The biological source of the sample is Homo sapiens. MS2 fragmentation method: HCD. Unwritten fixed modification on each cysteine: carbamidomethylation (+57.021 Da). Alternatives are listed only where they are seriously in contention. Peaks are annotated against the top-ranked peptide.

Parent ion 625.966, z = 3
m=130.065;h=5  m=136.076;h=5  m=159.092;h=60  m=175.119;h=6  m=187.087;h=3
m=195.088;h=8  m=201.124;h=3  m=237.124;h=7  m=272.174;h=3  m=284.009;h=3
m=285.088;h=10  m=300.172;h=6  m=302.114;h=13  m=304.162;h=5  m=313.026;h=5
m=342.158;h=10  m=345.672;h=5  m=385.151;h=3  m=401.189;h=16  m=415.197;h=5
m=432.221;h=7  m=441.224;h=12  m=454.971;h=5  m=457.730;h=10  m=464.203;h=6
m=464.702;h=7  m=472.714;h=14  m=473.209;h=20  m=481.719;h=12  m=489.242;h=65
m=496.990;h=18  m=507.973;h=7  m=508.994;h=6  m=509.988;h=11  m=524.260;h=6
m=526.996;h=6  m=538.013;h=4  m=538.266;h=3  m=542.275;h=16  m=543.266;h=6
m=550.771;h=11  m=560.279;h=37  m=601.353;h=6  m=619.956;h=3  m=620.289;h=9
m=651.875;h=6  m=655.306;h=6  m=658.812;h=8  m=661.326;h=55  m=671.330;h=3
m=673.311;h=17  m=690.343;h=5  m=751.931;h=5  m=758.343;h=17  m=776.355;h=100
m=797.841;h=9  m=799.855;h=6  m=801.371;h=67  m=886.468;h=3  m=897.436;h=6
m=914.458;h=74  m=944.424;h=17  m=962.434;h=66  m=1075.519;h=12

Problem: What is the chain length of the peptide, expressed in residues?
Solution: 16 amino acid residues.

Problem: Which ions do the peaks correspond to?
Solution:
y1+: 175.12
y2+: 304.16
y3+: 432.22
y4+: 489.24
y5+: 560.28
y6+: 661.33
y7+: 776.36
y8+: 962.43
y8++: 481.72
y9+: 1075.52
y9++: 538.27
b2+: 195.09
b3+: 342.16
b4+: 441.22
b5+: 542.28
b6+: 673.31
b7+: 801.37
b7++: 401.19
b8+: 914.46
b8++: 457.73
b9++: 550.77
b11++: 658.81
y3-NH3+: 415.20
y7-H2O+: 758.34
y8-H2O+: 944.42
y8-H2O++: 472.71
y8-NH3++: 473.21
b5-H2O+: 524.26
b6-H2O+: 655.31
b8-NH3+: 897.44
parent-H2O+++: 619.96
parent-NH3+++: 620.29
internal VT: 201.12
internal IW-CO: 272.17
internal IW: 300.17
internal WD: 302.11
imm. W: 159.09

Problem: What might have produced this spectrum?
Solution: GHFVTMQIWDTAGQER
Confidence in the match: very strong

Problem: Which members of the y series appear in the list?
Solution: y1, y2, y3, y4, y5, y6, y7, y8 and y9.